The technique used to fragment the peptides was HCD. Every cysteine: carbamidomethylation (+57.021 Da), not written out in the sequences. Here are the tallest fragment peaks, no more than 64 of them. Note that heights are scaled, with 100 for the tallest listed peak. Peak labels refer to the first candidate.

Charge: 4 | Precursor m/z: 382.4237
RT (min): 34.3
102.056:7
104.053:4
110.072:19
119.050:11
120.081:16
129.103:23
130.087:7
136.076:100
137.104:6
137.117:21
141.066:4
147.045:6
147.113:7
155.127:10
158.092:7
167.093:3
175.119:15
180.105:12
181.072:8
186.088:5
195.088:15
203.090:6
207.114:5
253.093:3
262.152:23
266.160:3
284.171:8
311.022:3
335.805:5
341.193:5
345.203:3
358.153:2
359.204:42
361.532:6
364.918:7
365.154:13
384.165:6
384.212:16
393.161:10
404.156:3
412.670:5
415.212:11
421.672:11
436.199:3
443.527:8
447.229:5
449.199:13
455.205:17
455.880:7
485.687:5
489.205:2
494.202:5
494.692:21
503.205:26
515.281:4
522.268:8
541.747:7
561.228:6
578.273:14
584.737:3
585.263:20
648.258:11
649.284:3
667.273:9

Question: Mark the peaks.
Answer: {"y1 +R": 175.119, "y2 +S": 262.152, "y3 +P": 359.204, "y3^2": 180.105, "y4 +Y": 522.268, "y9^2": 541.747, "y10^2 +S": 585.263, "y11^3 +H": 436.199, "y12^3 +G": 455.205, "b3 +YGH": 358.153, "b9^2": 503.205, "b9^3": 335.805, "b10^2 +Y": 584.737, "y1-NH3": 158.092, "y3-H2O": 341.193, "b9-H2O^2": 494.202, "b9-NH3^2": 494.692, "int(GH-CO)": 167.093, "int(GH)": 195.088, "immonium H": 110.072, "immonium Y": 136.076}

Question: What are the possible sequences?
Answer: {"YGHSSSRDDYPSR": "99%"}

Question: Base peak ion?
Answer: Ion immonium Y is the peak at m/z 136.076: the immonium ion of tyrosine.

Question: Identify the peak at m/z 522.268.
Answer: m/z 522.268 = y4; the last 4 residues (YPSR), charge 1+.

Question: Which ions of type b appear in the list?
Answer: b3, b9 and b10.

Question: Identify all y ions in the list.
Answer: y1, y2, y3, y4, y9, y10, y11 and y12.